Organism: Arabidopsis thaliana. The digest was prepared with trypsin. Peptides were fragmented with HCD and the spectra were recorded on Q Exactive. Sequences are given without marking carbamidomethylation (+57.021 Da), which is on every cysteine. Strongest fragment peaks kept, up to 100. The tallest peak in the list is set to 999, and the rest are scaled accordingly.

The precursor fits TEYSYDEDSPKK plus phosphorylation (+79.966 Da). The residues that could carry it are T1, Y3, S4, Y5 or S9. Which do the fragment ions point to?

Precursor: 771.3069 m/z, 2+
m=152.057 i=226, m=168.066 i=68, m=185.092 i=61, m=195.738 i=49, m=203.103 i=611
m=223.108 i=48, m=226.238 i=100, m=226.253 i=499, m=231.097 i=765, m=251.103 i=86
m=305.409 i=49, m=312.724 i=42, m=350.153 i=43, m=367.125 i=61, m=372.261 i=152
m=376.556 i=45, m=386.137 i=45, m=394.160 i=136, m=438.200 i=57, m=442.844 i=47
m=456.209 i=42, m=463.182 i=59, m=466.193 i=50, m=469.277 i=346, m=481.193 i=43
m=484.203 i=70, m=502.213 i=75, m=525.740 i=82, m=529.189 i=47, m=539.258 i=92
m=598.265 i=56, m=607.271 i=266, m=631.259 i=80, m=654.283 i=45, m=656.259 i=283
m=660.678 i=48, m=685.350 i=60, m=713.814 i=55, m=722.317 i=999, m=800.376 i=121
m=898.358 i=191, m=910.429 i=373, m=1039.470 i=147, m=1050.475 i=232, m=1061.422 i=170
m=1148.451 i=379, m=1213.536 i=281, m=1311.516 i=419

Looking at y4 at 539.258, y5 at 654.283 and y7 at 898.358, the match is with S9, not with Y5. y4 at 539.258, y7 at 898.358 and y8 at 1061.422: consistent with S9, not with S4. The modification must be on S9, not on Y3, to fit y7 at 898.358, y8 at 1061.422 and y9 at 1148.451. S9 bears the modification, and the peptide is TEYSYDEDS(+79.97)PKK.

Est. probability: 99%
Marked peaks: y3 +PKK = 372.261; y4 +S(+79.97) = 539.258; y5 +D = 654.283; y7 +DE = 898.358; y8 +Y = 1061.422; y9 +S = 1148.451; y10 +Y = 1311.516; y10^2 = 656.259; b2 +TE = 231.097; b3 +Y = 394.160; b4 +S = 481.193; y6-98 = 685.350; y7-98 = 800.376; y9-98 = 1050.475; y9-98^2 = 525.740; y10-98 = 1213.536; y10-98^2 = 607.271; b4-18 = 463.182; a2 = 203.103; parent-98^2 = 722.317; internal YS-28 = 223.108; internal YS = 251.103; internal YSYD = 529.189